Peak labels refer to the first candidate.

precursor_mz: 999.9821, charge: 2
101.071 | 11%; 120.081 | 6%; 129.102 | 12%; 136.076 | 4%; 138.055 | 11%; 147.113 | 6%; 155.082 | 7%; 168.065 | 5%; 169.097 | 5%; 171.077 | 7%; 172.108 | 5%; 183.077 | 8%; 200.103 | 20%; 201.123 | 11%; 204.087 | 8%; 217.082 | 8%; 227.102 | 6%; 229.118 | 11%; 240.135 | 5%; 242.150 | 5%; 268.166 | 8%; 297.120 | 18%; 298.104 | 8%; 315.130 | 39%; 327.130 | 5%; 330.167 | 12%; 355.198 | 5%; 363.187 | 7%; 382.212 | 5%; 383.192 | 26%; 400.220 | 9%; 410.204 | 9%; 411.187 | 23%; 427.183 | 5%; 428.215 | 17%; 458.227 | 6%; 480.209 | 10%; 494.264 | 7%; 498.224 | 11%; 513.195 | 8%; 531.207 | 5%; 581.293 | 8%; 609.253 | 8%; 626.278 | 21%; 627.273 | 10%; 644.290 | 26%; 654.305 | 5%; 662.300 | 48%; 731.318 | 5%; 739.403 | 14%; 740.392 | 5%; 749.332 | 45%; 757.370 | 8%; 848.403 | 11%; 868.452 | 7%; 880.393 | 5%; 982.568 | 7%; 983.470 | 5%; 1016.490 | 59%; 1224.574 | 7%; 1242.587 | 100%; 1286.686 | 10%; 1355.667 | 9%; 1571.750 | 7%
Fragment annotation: a1 = 101.071, y1-H2O = 129.102, y1 = 147.113, int. PA = 169.097, a2 = 172.108, b2-NH3 = 183.077, b2 = 200.103, int. IS = 201.123, int. SE = 217.082, int. PE = 227.102, int. DI = 229.118, int. PAV = 268.166, b3-H2O = 297.120, b3-NH3 = 298.104, b3 = 315.130, int. ISE = 330.167, int. PAVS = 355.198, y3 = 363.187, a4 = 400.220, b4-H2O = 410.204, b4-NH3 = 411.187, b4 = 428.215, int. PEPAV = 494.264, b5-NH3 = 498.224, int. PEPAVS = 581.293, b6-H2O = 626.278, b6 = 644.290, y6 = 662.300, y7-H2O = 731.318, y7 = 749.332, b7 = 757.370, y8 = 848.403, b9 = 983.470, y10 = 1016.490, y12-H2O = 1224.574, y12 = 1242.587, y13 = 1355.667, y15 = 1571.750
Candidates: {"QADISEIPEPAVSPSDSEK": "99%"}
Modified residues: none | Formula: C84H135N21O35 | Theoretical neutral mass: 1997.9429 Da | Precursor error: +3.4 ppm | Matched intensity: 76% | Source protein: Zinc finger matrin-type protein CG9776 (CG9776, Q9V468) | Organism: Drosophila melanogaster | Measured neutral mass: 1997.950 Da | Order taken from the database: Q1-A2, S5-E6, P8-E9, P10-A11, P14-D16, S17-E18

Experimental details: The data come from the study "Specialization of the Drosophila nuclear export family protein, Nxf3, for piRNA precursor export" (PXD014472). Source organism: Drosophila melanogaster. The sample: strain: w1118; material: ovary; genotype: wild type (control); time: 3-5 days old; treatment: Nxf3 immunoprecipitation; extract: anti-Nxf3 immunoprecipitate, on-bead trypsin digest. The digestion used trypsin. Note that the data were acquired on Q Exactive HF with HCD fragmentation.